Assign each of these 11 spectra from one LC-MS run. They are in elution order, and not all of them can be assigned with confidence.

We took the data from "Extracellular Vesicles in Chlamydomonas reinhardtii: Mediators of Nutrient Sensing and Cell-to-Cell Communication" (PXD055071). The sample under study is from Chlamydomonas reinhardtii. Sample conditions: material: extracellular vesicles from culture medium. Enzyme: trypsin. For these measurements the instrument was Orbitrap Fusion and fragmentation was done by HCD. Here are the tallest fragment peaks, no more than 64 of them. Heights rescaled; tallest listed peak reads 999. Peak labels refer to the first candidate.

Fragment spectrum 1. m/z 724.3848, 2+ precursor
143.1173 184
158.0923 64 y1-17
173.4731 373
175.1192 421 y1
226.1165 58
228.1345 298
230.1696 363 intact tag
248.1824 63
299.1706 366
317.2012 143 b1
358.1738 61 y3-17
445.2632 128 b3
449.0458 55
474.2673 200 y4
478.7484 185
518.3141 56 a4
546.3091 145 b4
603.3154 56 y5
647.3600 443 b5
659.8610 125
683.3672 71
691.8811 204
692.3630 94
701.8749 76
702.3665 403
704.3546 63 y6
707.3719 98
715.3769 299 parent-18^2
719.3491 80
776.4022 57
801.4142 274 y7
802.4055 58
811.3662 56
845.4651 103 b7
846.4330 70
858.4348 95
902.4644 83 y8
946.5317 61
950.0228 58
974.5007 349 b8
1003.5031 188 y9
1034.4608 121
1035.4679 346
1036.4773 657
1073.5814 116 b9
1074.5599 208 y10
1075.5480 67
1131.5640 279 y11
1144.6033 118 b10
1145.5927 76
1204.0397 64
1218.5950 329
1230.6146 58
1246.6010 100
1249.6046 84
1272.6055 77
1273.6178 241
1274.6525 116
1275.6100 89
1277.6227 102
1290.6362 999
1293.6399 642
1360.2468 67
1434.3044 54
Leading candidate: (tmt)-SGATTPTEVAER
Reliability: near certain, 99%

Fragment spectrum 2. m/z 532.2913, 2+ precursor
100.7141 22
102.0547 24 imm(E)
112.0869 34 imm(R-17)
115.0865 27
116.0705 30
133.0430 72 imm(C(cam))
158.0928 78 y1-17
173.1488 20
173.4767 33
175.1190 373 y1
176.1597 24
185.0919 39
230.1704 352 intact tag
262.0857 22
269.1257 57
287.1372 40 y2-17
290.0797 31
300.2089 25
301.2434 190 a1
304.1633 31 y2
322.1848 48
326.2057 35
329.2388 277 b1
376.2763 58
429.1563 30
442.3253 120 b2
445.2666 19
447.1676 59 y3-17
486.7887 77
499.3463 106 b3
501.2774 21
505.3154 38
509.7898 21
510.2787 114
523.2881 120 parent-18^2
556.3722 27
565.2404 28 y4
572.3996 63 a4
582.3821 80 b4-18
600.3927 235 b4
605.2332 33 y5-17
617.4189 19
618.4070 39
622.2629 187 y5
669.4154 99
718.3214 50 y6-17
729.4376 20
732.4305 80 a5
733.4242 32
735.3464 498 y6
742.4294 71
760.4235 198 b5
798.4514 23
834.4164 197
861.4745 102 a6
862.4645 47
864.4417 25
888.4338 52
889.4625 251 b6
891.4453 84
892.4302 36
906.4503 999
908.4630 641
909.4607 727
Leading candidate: (tmt)-VLGTC(cam)ER
Reliability: very likely, 95%

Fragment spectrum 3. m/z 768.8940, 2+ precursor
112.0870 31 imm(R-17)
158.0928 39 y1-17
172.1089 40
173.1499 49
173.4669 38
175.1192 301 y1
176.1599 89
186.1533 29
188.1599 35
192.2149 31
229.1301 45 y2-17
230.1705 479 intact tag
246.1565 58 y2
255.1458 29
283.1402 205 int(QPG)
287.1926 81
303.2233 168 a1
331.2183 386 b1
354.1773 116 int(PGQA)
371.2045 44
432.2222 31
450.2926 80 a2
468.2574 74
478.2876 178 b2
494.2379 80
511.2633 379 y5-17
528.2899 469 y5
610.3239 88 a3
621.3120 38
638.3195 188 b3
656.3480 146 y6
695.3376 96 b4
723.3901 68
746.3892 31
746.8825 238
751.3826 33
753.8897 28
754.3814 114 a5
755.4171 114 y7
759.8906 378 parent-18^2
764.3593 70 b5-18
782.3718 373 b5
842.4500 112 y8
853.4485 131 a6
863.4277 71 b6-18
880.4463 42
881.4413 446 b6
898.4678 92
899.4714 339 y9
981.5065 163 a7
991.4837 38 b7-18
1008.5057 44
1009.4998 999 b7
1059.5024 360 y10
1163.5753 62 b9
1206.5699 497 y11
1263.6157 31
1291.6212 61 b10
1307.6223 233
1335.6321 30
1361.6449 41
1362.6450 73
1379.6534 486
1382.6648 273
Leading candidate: (tmt)-TFC(cam)GSVQPGQAR
Reliability: near certain, 99%

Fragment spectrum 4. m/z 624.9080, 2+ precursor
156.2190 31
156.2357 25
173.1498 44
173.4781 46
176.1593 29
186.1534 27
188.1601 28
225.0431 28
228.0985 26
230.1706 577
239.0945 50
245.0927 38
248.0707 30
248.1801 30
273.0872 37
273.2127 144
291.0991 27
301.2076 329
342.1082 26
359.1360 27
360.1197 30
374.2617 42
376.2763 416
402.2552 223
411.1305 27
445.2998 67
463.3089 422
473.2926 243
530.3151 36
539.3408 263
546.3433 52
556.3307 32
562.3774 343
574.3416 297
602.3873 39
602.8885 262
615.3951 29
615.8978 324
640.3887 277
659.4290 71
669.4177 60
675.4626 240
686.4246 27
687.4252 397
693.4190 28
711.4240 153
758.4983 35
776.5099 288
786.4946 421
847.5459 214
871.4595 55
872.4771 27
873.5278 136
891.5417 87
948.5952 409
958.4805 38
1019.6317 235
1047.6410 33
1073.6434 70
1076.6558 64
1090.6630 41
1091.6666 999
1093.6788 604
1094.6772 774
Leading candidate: no reliable match

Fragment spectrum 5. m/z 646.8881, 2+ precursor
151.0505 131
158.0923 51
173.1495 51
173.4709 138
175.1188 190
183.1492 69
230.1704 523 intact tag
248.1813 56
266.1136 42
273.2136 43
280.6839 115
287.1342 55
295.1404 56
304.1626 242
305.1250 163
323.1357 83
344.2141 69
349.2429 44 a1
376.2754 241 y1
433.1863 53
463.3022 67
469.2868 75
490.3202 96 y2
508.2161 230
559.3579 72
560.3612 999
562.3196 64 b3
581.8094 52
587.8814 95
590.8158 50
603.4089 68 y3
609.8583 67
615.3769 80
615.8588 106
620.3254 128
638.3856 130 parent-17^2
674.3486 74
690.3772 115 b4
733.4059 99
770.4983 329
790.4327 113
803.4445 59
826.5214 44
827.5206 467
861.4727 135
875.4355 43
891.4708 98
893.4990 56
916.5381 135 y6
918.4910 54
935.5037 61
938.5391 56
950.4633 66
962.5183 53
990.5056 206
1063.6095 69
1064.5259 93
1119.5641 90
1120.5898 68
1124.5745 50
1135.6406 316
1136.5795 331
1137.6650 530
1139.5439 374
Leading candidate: (tmt)-FGQQINK(tmt)
Reliability: likely, 70%

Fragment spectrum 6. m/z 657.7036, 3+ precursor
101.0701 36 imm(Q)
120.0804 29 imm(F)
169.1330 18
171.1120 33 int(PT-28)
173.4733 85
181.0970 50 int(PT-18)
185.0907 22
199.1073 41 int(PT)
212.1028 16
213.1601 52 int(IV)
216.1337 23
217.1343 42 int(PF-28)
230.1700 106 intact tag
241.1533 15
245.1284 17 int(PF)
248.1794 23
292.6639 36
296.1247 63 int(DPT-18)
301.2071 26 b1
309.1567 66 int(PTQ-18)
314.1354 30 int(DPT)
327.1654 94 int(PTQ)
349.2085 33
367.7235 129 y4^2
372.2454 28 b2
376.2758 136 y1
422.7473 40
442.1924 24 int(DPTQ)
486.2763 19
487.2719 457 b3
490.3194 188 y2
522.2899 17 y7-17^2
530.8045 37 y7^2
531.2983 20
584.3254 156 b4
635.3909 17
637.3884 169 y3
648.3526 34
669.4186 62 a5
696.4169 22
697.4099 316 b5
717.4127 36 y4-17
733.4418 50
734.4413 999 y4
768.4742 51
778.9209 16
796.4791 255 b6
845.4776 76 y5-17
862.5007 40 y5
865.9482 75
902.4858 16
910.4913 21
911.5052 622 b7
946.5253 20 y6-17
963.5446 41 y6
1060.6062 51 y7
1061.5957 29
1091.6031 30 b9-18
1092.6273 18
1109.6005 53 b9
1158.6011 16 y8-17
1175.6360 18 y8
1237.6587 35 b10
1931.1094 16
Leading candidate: (tmt)-AADPIVDPTQPFNK(tmt)
Reliability: near certain, 99%

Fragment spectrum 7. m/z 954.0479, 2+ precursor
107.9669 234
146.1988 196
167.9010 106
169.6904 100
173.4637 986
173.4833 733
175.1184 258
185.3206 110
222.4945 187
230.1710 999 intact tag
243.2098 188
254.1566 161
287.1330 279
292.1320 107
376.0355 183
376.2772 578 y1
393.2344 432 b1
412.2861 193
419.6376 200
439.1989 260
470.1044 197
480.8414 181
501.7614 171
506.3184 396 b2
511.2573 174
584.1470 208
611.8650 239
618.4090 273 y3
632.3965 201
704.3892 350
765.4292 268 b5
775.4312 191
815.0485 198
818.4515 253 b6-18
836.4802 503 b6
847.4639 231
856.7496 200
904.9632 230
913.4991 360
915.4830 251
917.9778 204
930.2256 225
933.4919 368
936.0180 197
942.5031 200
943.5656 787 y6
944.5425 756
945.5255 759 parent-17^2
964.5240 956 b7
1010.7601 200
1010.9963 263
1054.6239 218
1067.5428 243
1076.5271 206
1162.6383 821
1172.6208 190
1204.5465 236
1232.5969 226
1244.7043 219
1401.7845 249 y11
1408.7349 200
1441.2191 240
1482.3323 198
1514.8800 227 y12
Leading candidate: (tmt)-YISATAQPLDELK(tmt)
Reliability: likely, 75%

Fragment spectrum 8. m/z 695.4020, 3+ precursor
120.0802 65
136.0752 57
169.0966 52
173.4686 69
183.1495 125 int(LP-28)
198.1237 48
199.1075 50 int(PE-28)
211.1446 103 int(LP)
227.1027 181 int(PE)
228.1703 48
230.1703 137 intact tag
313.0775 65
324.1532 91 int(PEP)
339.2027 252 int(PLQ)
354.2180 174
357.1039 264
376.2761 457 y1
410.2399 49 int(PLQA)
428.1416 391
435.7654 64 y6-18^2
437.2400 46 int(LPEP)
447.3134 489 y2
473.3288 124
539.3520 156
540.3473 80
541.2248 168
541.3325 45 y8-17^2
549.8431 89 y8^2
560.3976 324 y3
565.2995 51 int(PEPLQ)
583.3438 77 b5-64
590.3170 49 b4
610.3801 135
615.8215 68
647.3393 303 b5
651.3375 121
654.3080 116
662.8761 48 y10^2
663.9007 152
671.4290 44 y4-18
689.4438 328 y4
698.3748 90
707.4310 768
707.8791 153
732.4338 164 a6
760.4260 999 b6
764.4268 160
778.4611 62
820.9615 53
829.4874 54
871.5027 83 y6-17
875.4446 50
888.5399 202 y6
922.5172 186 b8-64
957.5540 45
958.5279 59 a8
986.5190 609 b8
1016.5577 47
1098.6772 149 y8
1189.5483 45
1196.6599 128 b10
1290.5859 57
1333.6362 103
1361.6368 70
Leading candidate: (tmt)-AAM(ox)AGLPEPLQAELAK(tmt)
Reliability: near certain, 98%

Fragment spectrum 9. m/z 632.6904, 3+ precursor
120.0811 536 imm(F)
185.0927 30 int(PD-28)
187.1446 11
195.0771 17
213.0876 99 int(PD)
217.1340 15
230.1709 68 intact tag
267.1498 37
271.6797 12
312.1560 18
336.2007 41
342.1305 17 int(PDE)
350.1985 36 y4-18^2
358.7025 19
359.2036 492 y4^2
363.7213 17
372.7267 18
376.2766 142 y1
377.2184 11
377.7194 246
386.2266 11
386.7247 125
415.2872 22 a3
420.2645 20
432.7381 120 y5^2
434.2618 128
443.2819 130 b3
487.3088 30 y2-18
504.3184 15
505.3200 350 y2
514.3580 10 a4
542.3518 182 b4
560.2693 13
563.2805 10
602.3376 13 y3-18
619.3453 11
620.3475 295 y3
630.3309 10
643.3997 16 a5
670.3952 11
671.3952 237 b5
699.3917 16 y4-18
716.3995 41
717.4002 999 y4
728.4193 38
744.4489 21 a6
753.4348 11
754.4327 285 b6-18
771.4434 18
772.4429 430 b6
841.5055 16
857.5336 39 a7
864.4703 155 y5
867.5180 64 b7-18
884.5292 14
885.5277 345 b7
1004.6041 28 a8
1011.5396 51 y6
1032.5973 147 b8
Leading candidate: (tmt)-GGVVETLFFPDEK(tmt)
Reliability: near certain, 99%

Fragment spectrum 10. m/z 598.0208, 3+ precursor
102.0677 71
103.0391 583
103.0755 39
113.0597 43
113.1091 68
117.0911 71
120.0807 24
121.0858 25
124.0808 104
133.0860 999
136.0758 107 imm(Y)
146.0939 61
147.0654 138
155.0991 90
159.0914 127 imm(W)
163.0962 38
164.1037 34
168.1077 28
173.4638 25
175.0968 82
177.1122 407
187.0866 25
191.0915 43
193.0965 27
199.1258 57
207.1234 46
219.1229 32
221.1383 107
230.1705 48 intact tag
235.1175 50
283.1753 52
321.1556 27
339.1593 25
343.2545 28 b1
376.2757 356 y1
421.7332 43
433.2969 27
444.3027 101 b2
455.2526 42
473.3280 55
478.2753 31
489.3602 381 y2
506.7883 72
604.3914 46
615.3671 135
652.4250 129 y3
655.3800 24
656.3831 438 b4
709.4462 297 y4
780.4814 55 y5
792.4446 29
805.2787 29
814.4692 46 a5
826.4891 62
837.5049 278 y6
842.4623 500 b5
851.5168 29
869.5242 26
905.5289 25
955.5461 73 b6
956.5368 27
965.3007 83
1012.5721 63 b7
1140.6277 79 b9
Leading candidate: (tmt)-LTPDWLGAGYIK(tmt)
Reliability: near certain, 99%

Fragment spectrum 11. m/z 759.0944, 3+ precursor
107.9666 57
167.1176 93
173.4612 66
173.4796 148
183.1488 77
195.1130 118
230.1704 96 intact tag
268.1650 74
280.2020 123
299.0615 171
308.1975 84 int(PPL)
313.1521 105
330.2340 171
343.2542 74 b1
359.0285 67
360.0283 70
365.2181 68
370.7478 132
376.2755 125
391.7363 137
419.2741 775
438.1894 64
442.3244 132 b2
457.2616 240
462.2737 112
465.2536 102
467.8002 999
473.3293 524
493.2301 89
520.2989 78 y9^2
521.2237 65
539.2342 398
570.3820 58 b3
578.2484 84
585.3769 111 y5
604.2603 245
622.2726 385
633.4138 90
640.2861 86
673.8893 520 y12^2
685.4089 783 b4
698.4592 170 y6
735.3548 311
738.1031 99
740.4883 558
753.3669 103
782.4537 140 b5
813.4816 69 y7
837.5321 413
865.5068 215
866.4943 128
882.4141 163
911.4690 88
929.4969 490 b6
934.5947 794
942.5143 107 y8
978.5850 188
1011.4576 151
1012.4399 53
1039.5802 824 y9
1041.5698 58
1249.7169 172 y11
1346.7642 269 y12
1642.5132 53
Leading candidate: (tmt)-IVQDPM(ox)PPLPEDISPLLR
Reliability: near certain, 99%